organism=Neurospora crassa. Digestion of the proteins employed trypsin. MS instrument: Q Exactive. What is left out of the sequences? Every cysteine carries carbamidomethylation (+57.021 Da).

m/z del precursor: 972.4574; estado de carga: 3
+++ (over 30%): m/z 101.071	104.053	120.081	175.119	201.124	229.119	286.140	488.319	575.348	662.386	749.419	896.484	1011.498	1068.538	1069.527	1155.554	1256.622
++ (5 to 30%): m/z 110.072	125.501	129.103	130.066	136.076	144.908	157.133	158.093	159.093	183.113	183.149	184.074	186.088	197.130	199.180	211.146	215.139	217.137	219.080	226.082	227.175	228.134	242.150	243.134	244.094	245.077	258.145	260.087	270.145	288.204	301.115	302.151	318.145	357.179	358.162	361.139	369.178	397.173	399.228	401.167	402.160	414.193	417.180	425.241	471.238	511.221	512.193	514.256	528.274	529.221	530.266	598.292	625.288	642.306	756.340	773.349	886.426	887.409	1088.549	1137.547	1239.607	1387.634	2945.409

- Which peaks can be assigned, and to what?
  175.12 [y1], 288.20 [y2], 488.32 [y4], 575.35 [y5], 662.39 [y6], 749.42 [y7], 896.48 [y8], 1011.50 [y9], 1068.54 [y10], 1155.55 [y11], 1256.62 [y12], 1387.63 [y13], 1137.55 [y21(2+)], 229.12 [b2], 357.18 [b3], 529.22 [b5], 642.31 [b6], 773.35 [b7], 886.43 [b8], 158.09 [y1-NH3], 1239.61 [y12-NH3], 511.22 [b5-H2O], 512.19 [b5-NH3], 625.29 [b6-NH3], 201.12 [a2], 199.18 [internal IL-CO], 215.14 [internal LE-CO], 227.18 [internal IL], 242.15 [internal LQ], 243.13 [internal LE], 244.09 [internal QD], 245.08 [internal ED], 260.09 [internal SGD], 286.14 [internal DGL], 301.12 [internal QDG], 302.15 [internal GLM], 358.16 [internal LED], 417.18 [internal DGLM], 101.07 [Imm-Q], 104.05 [Imm-M], 120.08 [Imm-F]

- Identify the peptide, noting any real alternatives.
  DLQDGLMLGDILEDMTSGDFSSSSLIR
Confidence: 0.99

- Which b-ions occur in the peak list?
  b2, b3, b5, b6, b7 and b8.